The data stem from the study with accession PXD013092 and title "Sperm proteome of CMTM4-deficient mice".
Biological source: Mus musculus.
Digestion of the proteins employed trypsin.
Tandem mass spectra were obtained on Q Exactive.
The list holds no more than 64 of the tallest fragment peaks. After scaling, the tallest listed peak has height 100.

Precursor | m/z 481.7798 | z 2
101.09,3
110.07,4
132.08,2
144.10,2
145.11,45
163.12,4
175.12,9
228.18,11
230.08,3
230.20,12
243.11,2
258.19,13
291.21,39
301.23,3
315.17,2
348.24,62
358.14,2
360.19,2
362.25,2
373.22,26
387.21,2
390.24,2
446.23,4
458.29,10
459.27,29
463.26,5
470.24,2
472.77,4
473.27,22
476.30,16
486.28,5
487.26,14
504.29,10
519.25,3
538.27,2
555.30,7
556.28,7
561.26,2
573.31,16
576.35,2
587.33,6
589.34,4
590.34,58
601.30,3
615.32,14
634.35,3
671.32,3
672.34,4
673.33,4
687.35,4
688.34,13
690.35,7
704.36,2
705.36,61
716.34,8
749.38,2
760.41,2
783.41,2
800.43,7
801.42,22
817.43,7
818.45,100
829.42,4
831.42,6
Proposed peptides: {"[+144.1021]-LDGGNAK[+144.1021]": "70%", "[+144.1021]-DLGGNAK[+144.1021]": "5%", "something else": "25%"}
Observed mass: 961.545 Da
What each peak is for the leading candidate: 145.11 = intact tag; 230.08 = int(DGG); 230.20 = a1; 243.11 = int(GNA); 258.19 = b1; 291.21 = y1; 362.25 = y2; 373.22 = b2; 458.29 = y3-H2O; 459.27 = y3-NH3; 472.77 = precursor-H2O++; 473.27 = precursor-NH3++; 476.30 = y3; 487.26 = b4; 573.31 = y5-NH3; 590.34 = y5; 601.30 = b5; 672.34 = b6; 687.35 = y6-H2O; 688.34 = y6-NH3; 705.36 = y6